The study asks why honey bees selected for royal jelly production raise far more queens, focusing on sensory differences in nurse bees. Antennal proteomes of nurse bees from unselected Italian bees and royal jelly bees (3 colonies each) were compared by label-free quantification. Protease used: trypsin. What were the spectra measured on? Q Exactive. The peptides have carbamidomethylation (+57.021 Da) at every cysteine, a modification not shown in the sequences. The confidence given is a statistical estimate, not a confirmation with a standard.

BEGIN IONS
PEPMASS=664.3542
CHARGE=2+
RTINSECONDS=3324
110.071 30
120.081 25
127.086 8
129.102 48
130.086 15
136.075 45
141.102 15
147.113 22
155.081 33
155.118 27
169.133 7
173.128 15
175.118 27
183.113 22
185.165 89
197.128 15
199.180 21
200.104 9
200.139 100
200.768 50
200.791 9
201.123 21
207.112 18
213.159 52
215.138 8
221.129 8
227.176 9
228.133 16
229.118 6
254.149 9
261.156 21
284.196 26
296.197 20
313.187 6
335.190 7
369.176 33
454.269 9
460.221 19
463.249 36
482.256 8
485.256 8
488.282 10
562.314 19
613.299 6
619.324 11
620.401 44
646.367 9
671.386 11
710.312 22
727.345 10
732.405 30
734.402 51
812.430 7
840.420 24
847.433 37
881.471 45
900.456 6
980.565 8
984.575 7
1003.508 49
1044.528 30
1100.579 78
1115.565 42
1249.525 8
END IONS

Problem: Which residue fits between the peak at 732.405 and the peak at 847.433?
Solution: A gap of 115.028 fits aspartate (D), residue mass 115.027.

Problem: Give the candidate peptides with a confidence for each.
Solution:
* NIPGVDLMNINK 99%

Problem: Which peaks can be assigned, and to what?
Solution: 129.102 is y1-18; 130.086 is y1-17; 147.113 is y1; 200.139 is a2; 228.133 is b2; 254.149 is internal PGV; 261.156 is y2; 369.176 is internal PGVD; 488.282 is y4; 613.299 is internal PGVDLM; 619.324 is y5; 732.405 is y6; 812.430 is a8; 840.420 is b8; 847.433 is y7; 1003.508 is y9; 1100.579 is y10

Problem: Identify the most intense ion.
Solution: The ion at m/z 200.139 is a2, corresponding to the first 2 residues (NI), charge 1+, minus CO.

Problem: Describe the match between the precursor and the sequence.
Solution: Using the theoretical m/z of 664.3556, one obtains an error of -2.1 ppm.

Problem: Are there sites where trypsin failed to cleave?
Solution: No missed sites.